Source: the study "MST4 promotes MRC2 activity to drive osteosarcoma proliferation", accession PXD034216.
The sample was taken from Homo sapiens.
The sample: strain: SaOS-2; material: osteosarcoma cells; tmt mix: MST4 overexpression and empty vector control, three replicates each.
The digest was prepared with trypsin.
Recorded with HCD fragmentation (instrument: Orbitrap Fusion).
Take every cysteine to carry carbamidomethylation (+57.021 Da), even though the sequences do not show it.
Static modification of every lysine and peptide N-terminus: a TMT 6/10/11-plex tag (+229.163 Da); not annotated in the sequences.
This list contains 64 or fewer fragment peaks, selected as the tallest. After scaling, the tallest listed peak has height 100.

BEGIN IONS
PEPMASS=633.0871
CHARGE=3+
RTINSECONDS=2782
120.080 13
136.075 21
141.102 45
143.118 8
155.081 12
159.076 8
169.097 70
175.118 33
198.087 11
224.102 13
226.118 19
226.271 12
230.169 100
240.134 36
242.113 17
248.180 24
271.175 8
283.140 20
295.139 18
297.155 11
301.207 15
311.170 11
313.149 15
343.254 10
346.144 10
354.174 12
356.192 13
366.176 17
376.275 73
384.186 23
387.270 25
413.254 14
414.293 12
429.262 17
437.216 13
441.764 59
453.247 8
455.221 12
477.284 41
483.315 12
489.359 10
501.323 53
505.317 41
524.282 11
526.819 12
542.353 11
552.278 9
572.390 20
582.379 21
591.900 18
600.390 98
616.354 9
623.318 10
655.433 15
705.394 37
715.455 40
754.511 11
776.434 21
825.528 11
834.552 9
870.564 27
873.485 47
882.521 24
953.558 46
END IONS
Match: AQILVAKPELK, almost certain, 99%
Formula: C80[13C]12H160N17[15N]3O21; Bonds covered: 9 of 10; From protein: Chromobox protein homolog 2 (CBX2, Q14781)
Peak labels: 230.17 (cleaved tag) | 600.39 (y3-H2O) | 376.28 (y1) | 715.46 (y4) | 591.90 (b7++) | 429.26 (b2) | 301.21 (b1) | 655.43 (b4) | 754.51 (b5) | 542.35 (b3) | 825.53 (b6) | 489.36 (y2)